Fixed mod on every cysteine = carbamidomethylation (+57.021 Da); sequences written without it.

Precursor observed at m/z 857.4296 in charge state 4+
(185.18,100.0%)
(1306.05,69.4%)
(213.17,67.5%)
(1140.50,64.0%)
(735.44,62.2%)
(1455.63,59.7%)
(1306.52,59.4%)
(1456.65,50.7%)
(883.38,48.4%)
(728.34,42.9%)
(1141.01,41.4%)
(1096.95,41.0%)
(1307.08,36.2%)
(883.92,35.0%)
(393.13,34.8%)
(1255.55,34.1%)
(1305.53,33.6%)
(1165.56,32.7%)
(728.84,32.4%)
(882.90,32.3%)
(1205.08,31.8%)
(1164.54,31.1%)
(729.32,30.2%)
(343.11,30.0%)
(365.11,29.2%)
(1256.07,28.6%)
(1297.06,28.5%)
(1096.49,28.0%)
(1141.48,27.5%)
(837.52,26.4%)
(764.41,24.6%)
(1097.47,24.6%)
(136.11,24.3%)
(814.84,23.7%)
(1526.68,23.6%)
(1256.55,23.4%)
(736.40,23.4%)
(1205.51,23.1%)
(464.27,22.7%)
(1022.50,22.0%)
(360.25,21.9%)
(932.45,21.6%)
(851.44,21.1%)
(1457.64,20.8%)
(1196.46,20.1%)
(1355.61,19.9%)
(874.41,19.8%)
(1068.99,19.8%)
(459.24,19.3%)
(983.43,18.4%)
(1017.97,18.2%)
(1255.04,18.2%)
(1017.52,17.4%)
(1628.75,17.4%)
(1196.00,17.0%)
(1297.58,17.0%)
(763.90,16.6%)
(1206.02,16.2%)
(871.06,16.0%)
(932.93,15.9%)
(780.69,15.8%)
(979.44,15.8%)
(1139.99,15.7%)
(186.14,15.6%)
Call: IVIGGDYVTTESGTGLVHTAPGHGQEDYIVGQR
Estimated confidence: confident, 99%
Other candidates: none found
Modified residues: none; Calculated monoisotopic mass: 3425.6852 Da; Matched intensity: 50%; Protein match: Isoleucine--tRNA ligase (ileS, Q10YK7); Residues the ladder does not order: I1-V2, I3-Y7, G13-T14, G15-L16, H18-T19, P21-H23, G24-Q25, E26-D27, Y28-I29, G31-R33
Fragment assignments:
136.11 → imm Y
185.18 → a2
213.17 → b2
360.25 → y3
365.11 → b4-H2O
459.24 → y4
728.34 → y13^2
735.44 → y6
736.40 → y6 13C
763.90 → y14^2
837.52 → y24^3
871.06 → y25^3
883.38 → y16^2
932.45 → y17^2
979.44 → y8
1017.97 → y19^2
1096.95 → y21^2
1140.50 → y22^2
1164.54 → y10
1205.08 → y23^2
1255.55 → y24^2
1306.05 → y25^2
1355.61 → y26^2
1455.63 → y13
1456.65 → y13 13C
1526.68 → y14

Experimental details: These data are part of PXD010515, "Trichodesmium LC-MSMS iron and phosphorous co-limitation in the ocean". The specimen is from Trichodesmium erythraeum IMS101. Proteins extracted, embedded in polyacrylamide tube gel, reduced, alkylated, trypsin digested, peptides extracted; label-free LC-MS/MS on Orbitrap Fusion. Protease for the digest: trypsin. Mass spectrometer used: Orbitrap Fusion. Low-resolution MS/MS; allow 0.5 m/z on fragment masses.